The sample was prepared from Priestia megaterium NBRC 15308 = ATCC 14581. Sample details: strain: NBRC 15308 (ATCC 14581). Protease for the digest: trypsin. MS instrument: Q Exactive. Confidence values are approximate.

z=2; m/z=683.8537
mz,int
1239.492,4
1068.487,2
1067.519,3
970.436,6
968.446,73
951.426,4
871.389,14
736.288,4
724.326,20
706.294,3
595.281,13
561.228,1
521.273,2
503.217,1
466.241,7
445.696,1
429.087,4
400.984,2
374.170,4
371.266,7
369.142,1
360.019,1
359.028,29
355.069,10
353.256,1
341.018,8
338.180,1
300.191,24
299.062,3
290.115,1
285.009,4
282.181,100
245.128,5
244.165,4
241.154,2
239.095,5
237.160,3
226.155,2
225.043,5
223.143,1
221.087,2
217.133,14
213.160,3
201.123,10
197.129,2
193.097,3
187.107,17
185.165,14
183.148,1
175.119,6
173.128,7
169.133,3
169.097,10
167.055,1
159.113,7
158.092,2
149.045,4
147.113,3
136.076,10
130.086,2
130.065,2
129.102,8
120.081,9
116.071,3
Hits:
1) VSIVPFEEQYR - 0.95
Modifications: none
Precursor mass error: -0.0 ppm
Cleavages seen: 9 of 10
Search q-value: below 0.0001
From protein: Acetyltransferase family protein (BG04_5652, A0A0B6AXM0)
Order taken from the database: V1-S2
Peak identities: 120.081: immonium F, 136.076: immonium Y, 158.092: y1-NH3, 159.113: a2, 169.097: b2-H2O, 169.133: internal VP-CO, 173.128: internal SI-CO, 175.119: y1, 185.165: internal IV-CO, 187.107: b2, 197.129: internal VP, 201.123: internal SI, 213.160: internal IV, 217.133: internal PF-CO, 245.128: internal PF, 282.181: b3-H2O, 300.191: b3, 338.180: y2, 374.170: internal PFE, 466.241: y3, 503.217: internal PFEE, 595.281: y4, 724.326: y5, 871.389: y6, 951.426: y7-NH3, 968.446: y7, 1067.519: y8